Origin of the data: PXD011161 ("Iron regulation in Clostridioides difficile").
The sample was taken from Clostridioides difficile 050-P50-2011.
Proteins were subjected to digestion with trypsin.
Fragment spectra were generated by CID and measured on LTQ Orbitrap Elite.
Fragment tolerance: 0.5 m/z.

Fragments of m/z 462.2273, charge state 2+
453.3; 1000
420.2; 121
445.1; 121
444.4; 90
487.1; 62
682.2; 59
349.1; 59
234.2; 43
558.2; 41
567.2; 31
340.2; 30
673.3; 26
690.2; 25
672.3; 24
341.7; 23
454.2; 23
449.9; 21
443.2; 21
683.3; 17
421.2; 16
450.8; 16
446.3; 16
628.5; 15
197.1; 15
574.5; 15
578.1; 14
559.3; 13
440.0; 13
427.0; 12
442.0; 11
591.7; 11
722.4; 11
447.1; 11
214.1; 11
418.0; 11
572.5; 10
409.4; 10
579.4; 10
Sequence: QIDFADSK
Confidence: almost certain
Mods: none; Chemical formula: C40H62N10O15; Error: +0.5 ppm; Matched intensity: 77%; Backbone bonds with an ion: 5 of 7; From protein: Permease (purP, A0AB74R5Q5); Neutral mass: 922.440 Da; Residues whose order the peaks leave open: Q1-I2, S7-K8
Annotation:
y2: 234.2
b3-NH3: 340.2
y6^2: 341.7
y3: 349.1
y4: 420.2
y4 13C: 421.2
parent-H2O^2: 453.3
b4-NH3: 487.1
b5-NH3: 558.2
b5-NH3 13C: 559.3
y5: 567.2
b6-H2O: 672.3
b6-NH3: 673.3
y6: 682.2
y6 13C: 683.3
b6: 690.2